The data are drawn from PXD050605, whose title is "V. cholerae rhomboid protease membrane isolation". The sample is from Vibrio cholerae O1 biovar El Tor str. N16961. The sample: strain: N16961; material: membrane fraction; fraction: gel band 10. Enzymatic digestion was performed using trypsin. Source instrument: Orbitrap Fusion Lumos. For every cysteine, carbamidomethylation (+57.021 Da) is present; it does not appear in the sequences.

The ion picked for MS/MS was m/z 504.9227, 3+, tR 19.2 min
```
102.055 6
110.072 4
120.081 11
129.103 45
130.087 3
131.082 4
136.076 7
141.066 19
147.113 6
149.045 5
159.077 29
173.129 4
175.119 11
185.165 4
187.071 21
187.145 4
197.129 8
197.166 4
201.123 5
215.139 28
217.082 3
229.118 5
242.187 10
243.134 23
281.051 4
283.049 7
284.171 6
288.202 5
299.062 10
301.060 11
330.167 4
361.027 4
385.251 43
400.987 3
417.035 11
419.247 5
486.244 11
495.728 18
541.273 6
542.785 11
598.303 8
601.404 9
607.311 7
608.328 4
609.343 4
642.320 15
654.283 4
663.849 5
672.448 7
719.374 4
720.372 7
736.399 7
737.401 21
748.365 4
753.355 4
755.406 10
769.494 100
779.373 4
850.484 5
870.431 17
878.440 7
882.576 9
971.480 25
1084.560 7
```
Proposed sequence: GELEITDLTEQHK
Confidence: 0.99
Alternative assignments: n/a
Share of listed intensity explained: 37%
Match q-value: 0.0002
Protein: SohB protein, peptidase U7 family (VC_1060, Q9KT45)
Neutral mass: 1511.746 Da
Marked peaks: imm E (102.06); imm H (110.07); y1-H2O (129.10); y1-NH3 (130.09); y1 (147.11); a2 (159.08); b2 (187.07); y2 (284.17); internal ITD (330.17); y8++ (486.24); y4 (541.27); y9++ (542.79); y10-H2O++ (598.30); y10++ (607.31); y5 (642.32); y11++ (663.85); y6-H2O (737.40); y6 (755.41); y7 (870.43); y8 (971.48); y9 (1084.56)